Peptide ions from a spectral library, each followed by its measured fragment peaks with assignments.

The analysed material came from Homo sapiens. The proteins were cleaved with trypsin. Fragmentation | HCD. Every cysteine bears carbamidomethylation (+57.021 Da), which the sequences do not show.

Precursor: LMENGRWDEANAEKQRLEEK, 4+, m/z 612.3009
[104.053] 1 (immonium M)
[129.102] 4 (y1-H2O)
[133.043] 2
[136.076] 1
[147.113] 2 (y1)
[169.133] 22
[187.144] 2
[203.121] 1
[215.139] 2
[217.137] 37 (a2)
[219.133] 1
[245.132] 12 (b2)
[258.145] 1 (y2-H2O)
[276.156] 3 (y2)
[374.174] 2 (b3)
[465.772] 1 (y7++)
[517.285] 1
[560.801] 3
[580.652] 3
[584.029] 2 (y19++++)
[584.280] 4 (y19++++ iso1)
[588.742] 1
[600.300] 1
[600.549] 2
[607.797] 1 (precursor-H2O++++)
[608.045] 2 (precursor-NH3++++)
[608.293] 3 (precursor-NH3++++ iso1)
[613.963] 2
[614.165] 1
[622.834] 2 (y10++)
[623.253] 4
[625.321] 1
[632.259] 4
[653.661] 5 (y16+++)
[653.834] 4
[658.351] 3 (y11++)
[679.795] 1
[686.325] 1
[691.675] 16 (y17+++)
[704.358] 5
[721.349] 2
[722.874] 3 (y12++)
[723.012] 1
[724.346] 2 (b18+++)
[728.687] 7
[729.019] 13
[734.690] 100 (y18+++)
[734.887] 1
[734.917] 1
[735.128] 1
[735.158] 1
[740.392] 2
[758.319] 1
[772.368] 2
[772.700] 4
[778.370] 59 (y19+++)
[780.391] 1 (y13++)
[784.373] 5
[840.917] 2
[896.441] 2
[963.956] 2
[1009.525] 2
Confidence in the match: firm, 99%

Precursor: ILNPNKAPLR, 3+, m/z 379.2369
[84.045] 4
[84.081] 19 (immonium K-NH3)
[86.097] 100 (immonium L/I)
[87.056] 5 (immonium N)
[102.056] 4
[110.071] 3
[115.087] 1
[120.081] 7
[129.102] 31
[130.086] 5
[136.075] 5
[147.113] 10
[169.133] 3
[175.119] 16 (y1)
[183.113] 3
[183.148] 1
[184.108] 2 (int NP-CO)
[195.076] 2
[197.129] 2
[197.631] 3
[199.180] 19 (a2)
[200.139] 2 (int KA)
[211.107] 4
[212.102] 6 (int NP)
[223.107] 12
[227.175] 6 (b2)
[228.134] 5 (int LN)
[228.182] 1
[242.186] 3
[251.102] 2
[255.163] 4
[256.177] 11
[257.198] 1
[267.115] 5
[275.207] 8
[288.203] 4 (y2)
[291.108] 1
[292.093] 2
[302.085] 3
[310.212] 4
[319.109] 6
[323.170] 2
[340.196] 2 (int PNK)
[349.720] 1 (y6++)
[385.255] 12 (y3)
[388.290] 4
[392.210] 3
[398.244] 9 (y7++)
[411.236] 1 (int PNKA)
[412.266] 2
[422.251] 11
[437.212] 1
[440.261] 26
[446.756] 2 (y8-NH3++)
[455.265] 2 (y8++)
[456.293] 14 (y4)
[501.377] 10
[584.384] 6 (y5)
[600.442] 3
[636.381] 3
[686.365] 5
[697.489] 2
[698.419] 4 (y6)
[795.486] 8 (y7)
Confidence in the match: firm, 99%

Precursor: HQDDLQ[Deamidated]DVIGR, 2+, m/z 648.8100
[155.081] 7
[155.093] 33
[172.330] 5
[173.054] 7
[173.128] 7
[175.119] 15 (y1)
[176.527] 7
[178.646] 5
[183.076] 10
[183.091] 6
[183.113] 5
[185.127] 7
[193.315] 6
[200.103] 32
[201.123] 8
[205.305] 6
[211.143] 10
[221.104] 8
[232.141] 8 (y2)
[238.919] 6
[242.147] 10
[248.113] 8 (b2-H2O)
[249.098] 30 (b2-NH3)
[260.198] 6
[266.124] 45 (b2)
[292.163] 10
[309.188] 9
[328.673] 8
[444.290] 14 (y4)
[470.264] 11
[586.321] 10
[595.297] 9
[596.289] 9
[631.294] 45
[639.806] 11 (precursor-H2O++)
[656.335] 61
[668.283] 17
[688.360] 14 (y6)
[717.368] 10
[785.350] 14
[801.446] 33 (y7)
[914.343] 10
[916.470] 25 (y8)
[984.496] 43
[1031.499] 100 (y9)
[1091.553] 13
[1141.558] 13 (y10-H2O)
[1142.524] 15 (y10-NH3)
[1159.563] 50 (y10)
Confidence in the match: firm, 99%

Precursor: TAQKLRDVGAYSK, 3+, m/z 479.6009
[101.071] 16 (immonium Q)
[102.055] 12
[104.053] 11
[110.072] 15
[112.051] 11
[116.071] 4
[120.081] 11
[126.056] 6
[127.087] 23
[129.066] 5
[129.102] 100 (y1-H2O)
[130.086] 14 (y1-NH3)
[136.076] 26 (immonium Y)
[137.116] 35
[141.102] 4
[143.082] 5
[145.097] 30 (a2)
[147.113] 12 (y1)
[155.081] 34 (b2-H2O)
[173.092] 10 (b2)
[173.129] 4
[175.119] 11
[181.139] 7
[185.092] 4
[185.165] 3
[187.071] 5
[188.074] 5
[195.113] 6
[200.140] 13
[205.097] 10
[216.134] 5 (y2-H2O)
[233.095] 8
[234.146] 14 (y2)
[252.134] 7
[252.179] 5
[267.115] 4
[274.188] 4
[276.133] 4
[304.681] 5
[349.187] 4
[353.208] 8
[401.731] 7
[407.234] 3 (b7++)
[434.140] 4
[449.799] 4
[459.247] 6
[460.243] 6
[464.962] 4
[465.297] 13
[525.267] 5 (y5)
[558.313] 10
[568.822] 9 (y10++)
[608.352] 12
[618.307] 4
[624.340] 8 (y6)
[632.851] 8 (y11++)
[668.370] 4 (y12++)
[671.398] 7
[696.369] 9
[705.406] 20
[716.369] 4
[758.432] 31
[802.457] 18
[826.412] 4
Confidence in the match: firm, 99%

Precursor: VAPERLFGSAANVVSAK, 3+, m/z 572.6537
[120.081] 18 (immonium F)
[129.103] 17 (y1-H2O)
[130.086] 4 (y1-NH3)
[136.076] 4
[143.118] 100 (a2)
[147.113] 13 (y1)
[171.099] 4
[171.113] 77 (b2)
[175.119] 4
[185.129] 2
[187.108] 3 (int VS)
[187.144] 24
[199.181] 3
[212.102] 11
[214.118] 5 (int NV)
[215.139] 9
[218.149] 10 (y2)
[219.149] 4
[233.164] 2
[283.141] 4
[294.953] 3
[305.182] 38 (y3)
[322.184] 3
[383.209] 2
[404.250] 37 (y4)
[421.222] 3
[425.224] 2
[429.726] 5
[442.234] 4
[446.886] 3
[465.245] 3
[488.239] 3
[503.317] 16 (y5)
[504.327] 3
[510.282] 3
[510.611] 4
[515.953] 23 (y15+++)
[522.263] 5
[600.336] 3 (y6-NH3)
[609.265] 5
[617.362] 47 (y6)
[643.357] 4 (int PERLF)
[647.385] 3
[688.399] 43 (y7)
[693.331] 20
[700.379] 11 (int PERLFG)
[724.896] 4 (y14++)
[751.874] 3
[759.432] 15 (y8)
[765.404] 3
[773.423] 94 (y15++)
[773.788] 5
[773.924] 100 (y15++ iso1)
[787.411] 8
[808.937] 8 (y16++)
[858.453] 12
[903.492] 14 (y10)
[929.479] 12
[975.465] 4
[1014.621] 4
[1241.668] 4
[1242.671] 4
[1271.658] 3
[1436.130] 3
Confidence in the match: firm, 99%